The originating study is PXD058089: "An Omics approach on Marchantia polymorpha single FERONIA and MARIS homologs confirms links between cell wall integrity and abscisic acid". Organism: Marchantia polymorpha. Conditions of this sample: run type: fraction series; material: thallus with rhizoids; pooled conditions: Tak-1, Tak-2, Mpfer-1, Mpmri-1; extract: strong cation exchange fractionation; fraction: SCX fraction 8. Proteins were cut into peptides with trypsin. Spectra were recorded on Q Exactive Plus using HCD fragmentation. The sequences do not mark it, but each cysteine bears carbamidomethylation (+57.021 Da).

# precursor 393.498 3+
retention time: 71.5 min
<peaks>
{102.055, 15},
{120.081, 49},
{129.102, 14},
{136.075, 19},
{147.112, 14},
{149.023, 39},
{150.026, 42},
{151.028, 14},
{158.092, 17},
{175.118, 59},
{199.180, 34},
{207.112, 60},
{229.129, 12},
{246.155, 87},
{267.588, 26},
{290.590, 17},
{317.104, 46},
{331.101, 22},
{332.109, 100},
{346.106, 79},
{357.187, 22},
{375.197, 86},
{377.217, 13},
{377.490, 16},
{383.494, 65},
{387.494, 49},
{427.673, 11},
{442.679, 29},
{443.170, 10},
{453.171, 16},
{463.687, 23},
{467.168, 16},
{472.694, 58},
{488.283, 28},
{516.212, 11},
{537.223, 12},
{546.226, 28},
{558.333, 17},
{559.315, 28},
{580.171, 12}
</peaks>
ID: SFSMAELEAR with a calcium ion in place of two protons (+37.947 Da) (unlocalised) - 90%
Organism: Marchantia polymorpha | Neutral mass: 1177.472 Da
Interpreted peaks: {"175.118": "y1", "246.155": "y2", "375.197": "y3", "488.283": "y4", "472.694": "y8++", "546.226": "y9++", "158.092": "y1-NH3", "229.129": "y2-NH3", "357.187": "y3-H2O", "463.687": "y8-H2O++", "537.223": "y9-H2O++", "207.112": "a2", "387.494": "precursor-H2O+++", "102.055": "immonium E", "120.081": "immonium F"}